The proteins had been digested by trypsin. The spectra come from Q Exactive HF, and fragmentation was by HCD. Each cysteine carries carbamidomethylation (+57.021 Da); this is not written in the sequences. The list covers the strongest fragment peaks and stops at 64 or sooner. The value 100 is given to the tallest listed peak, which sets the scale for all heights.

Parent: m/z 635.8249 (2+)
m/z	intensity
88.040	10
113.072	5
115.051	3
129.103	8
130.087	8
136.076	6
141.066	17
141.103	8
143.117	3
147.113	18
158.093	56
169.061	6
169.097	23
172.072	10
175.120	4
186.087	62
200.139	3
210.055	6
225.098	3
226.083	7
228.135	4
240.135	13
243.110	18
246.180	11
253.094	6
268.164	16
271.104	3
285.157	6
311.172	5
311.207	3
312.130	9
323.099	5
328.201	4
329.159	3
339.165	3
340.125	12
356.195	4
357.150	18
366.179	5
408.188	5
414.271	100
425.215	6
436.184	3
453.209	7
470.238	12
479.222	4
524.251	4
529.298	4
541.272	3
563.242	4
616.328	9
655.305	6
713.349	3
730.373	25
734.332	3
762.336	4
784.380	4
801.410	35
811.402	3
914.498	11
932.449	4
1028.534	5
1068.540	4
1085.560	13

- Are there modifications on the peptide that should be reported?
  No.

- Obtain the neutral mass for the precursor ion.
  Computed: 1269.635 Da. Method: (m/z − 1.00728) × 2.

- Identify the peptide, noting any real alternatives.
  #1 NAGNLANSDPAVK (99%)

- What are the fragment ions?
  88.04 -> imm D; 129.10 -> y1-H2O; 130.09 -> y1-NH3; 141.10 -> internal PA-CO; 147.11 -> y1; 158.09 -> a2; 169.06 -> b2-NH3; 169.10 -> internal PA; 172.07 -> internal GN; 186.09 -> b2; 200.14 -> internal NL-CO; 225.10 -> b3-H2O; 226.08 -> b3-NH3; 228.14 -> internal NL; 243.11 -> b3; 246.18 -> y2; 268.16 -> internal PAV; 285.16 -> internal GNL; 329.16 -> a4; 340.13 -> b4-NH3; 356.20 -> internal AGNL; 357.15 -> b4; 414.27 -> y4; 453.21 -> b5-NH3; 470.24 -> b5; 524.25 -> b6-NH3; 529.30 -> y5; 541.27 -> b6; 616.33 -> y6; 655.31 -> b7; 713.35 -> y7-NH3; 730.37 -> y7; 784.38 -> y8-NH3; 801.41 -> y8; 914.50 -> y9; 1028.53 -> y10; 1068.54 -> y11-NH3; 1085.56 -> y11

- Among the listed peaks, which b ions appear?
  b2, b3, b4, b5, b6 and b7.